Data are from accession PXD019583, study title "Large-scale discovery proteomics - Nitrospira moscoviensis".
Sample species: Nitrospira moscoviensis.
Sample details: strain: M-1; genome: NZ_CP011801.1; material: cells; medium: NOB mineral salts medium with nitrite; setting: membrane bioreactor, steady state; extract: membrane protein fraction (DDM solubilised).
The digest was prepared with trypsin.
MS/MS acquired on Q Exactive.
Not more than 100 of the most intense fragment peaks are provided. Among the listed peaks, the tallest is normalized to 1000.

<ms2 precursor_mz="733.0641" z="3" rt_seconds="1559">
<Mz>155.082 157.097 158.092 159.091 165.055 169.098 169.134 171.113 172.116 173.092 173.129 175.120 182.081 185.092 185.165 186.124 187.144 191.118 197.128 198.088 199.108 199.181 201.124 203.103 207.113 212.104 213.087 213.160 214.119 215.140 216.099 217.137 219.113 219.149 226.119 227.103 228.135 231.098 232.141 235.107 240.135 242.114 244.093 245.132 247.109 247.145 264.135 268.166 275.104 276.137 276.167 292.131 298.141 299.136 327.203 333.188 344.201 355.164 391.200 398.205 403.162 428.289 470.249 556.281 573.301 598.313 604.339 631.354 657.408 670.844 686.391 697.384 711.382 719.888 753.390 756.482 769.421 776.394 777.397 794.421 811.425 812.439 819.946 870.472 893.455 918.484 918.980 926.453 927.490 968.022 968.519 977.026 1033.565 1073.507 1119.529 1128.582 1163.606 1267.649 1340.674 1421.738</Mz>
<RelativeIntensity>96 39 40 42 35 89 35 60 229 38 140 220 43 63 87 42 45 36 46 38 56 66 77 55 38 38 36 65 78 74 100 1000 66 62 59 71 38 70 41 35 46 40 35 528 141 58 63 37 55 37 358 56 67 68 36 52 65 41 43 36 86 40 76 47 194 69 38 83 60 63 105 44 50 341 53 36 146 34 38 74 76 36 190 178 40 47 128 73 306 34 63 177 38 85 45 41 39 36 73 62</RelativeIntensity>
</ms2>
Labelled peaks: {"y1 +R": 175.120, "y2 +T": 276.167, "y5 +PAE": 573.301, "y6 +I": 686.391, "y10": 1128.582, "y13^2+ +PGR": 719.888, "y14^2+ +V": 769.421, "y15^2+ +T": 819.946, "y16^2+ +T": 870.472, "y17^2+ +N": 927.490, "y18^2+ +V": 977.026, "y19^2+ +L": 1033.565, "b2 +ML": 245.132, "b3 +V": 344.201, "y1-NH3": 158.092, "y13-NH3": 1421.738, "y15-NH3^2+": 811.425, "y17-H2O^2+": 918.484, "y17-NH3^2+": 918.980, "y18-H2O^2+": 968.022, "y18-NH3^2+": 968.519, "a2": 217.137, "internal PG": 155.082, "internal PA": 169.098, "internal VP-CO": 169.134, "internal TV-CO": 173.129, "internal TT-H2O": 185.092, "internal LV-CO": 185.165, "internal VN-CO": 186.124, "internal VP": 197.128, "internal NT-H2O": 198.088, "internal TV": 201.124, "internal TT": 203.103, "internal ET-H2O": 213.087, "internal LV": 213.160, "internal VN": 214.119, "internal NT": 216.099, "internal ET": 231.098, "internal PAE": 298.141, "internal LVN": 327.203}
Match: MLVNTTVPGRAEIEIPAETR, probability 99%
Monoisotopic mass: 2196.1573 Da
Error: +6.0 ppm
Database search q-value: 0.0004
Source protein: Nitrate ABC transporter, integral membrane subunit (Modular protein) (nrtB, A0A0K2G9T2)
Residues whose order the peaks leave open: P8-R10, A11-E14, P16-E18